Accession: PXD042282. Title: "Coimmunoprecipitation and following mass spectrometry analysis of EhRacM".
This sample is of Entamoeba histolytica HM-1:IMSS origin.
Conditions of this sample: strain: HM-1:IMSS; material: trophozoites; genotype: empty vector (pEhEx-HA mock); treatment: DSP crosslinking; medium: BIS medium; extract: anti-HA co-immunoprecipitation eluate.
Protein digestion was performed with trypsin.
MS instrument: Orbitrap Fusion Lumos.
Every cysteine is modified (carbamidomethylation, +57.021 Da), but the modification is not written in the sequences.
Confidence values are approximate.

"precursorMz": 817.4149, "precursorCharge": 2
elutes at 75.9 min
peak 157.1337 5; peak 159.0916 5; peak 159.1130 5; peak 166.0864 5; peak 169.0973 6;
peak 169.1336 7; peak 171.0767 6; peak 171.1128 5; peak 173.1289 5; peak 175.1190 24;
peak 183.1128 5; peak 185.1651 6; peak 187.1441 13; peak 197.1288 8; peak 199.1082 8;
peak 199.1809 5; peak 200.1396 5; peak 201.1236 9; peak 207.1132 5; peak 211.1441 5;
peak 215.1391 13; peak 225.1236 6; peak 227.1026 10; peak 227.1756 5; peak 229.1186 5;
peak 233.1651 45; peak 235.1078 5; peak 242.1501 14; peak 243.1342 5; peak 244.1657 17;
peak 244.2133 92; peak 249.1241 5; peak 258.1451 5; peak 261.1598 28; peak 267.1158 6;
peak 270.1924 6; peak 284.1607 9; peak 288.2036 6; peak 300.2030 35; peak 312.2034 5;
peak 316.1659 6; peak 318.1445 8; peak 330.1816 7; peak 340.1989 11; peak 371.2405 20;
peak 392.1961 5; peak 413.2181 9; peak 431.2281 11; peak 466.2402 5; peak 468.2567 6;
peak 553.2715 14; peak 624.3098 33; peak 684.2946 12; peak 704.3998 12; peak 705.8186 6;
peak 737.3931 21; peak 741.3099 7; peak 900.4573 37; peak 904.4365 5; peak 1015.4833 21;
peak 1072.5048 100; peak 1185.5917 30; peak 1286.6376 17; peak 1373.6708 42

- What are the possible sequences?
  LFSTLGDYIASYQR
Confidence in the match: 99%

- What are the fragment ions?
    171.1128 int LG
  175.1190 y1
  187.1441 int TL-CO
  197.1288 int TL-H2O
  207.1132 int FS-CO
  215.1391 int TL
  233.1651 a2
  235.1078 int FS
  261.1598 b2
  330.1816 b3-H2O
  431.2281 b4-H2O
  466.2402 y3
  553.2715 y4
  624.3098 y5
  737.3931 y6
  900.4573 y7
  1015.4833 y8
  1072.5048 y9
  1185.5917 y10
  1286.6376 y11
  1373.6708 y12